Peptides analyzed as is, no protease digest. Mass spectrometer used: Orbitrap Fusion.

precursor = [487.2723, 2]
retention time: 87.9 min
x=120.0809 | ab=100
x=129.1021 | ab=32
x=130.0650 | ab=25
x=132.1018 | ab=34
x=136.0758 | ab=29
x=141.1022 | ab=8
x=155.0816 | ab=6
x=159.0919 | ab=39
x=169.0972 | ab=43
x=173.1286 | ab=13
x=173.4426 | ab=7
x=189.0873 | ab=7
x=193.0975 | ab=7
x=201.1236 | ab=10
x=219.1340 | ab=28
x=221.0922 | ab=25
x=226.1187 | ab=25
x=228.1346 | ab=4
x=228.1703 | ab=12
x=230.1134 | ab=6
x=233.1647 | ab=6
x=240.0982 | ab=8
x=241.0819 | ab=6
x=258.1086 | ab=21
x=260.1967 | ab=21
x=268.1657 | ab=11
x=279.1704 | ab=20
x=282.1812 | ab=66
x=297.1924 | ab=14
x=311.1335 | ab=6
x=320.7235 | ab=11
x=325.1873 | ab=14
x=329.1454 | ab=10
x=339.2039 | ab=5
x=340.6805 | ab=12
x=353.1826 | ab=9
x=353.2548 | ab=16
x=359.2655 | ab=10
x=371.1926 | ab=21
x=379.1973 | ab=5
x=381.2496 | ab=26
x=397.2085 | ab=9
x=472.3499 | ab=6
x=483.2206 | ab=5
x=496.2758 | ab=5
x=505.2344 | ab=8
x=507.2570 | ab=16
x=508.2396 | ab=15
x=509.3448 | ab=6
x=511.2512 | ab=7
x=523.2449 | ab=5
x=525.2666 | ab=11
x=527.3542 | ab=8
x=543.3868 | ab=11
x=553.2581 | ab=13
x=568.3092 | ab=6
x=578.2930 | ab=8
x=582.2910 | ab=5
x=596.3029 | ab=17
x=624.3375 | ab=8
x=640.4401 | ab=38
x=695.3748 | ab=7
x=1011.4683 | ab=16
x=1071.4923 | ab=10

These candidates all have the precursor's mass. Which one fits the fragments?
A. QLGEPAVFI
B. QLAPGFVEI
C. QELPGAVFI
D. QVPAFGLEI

C

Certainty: very strong, 99%
Interpreted peaks: F immonium 120.0809, y1 132.1018, int. PGA 226.1187, int. GAV 228.1346, a2 230.1134, b2-H2O 240.0982, b2-NH3 241.0819, b2 258.1086, int. LPG 268.1657, y2 279.1704, int. PGAV 325.1873, int. LPGA 339.2039, b3-H2O 353.1826, b3 371.1926, int. ELPG 397.2085, b5-H2O 507.2570, b5-NH3 508.2396, b5 525.2666, a6 568.3092, b6-H2O 578.2930, b6 596.3029, b7 695.3748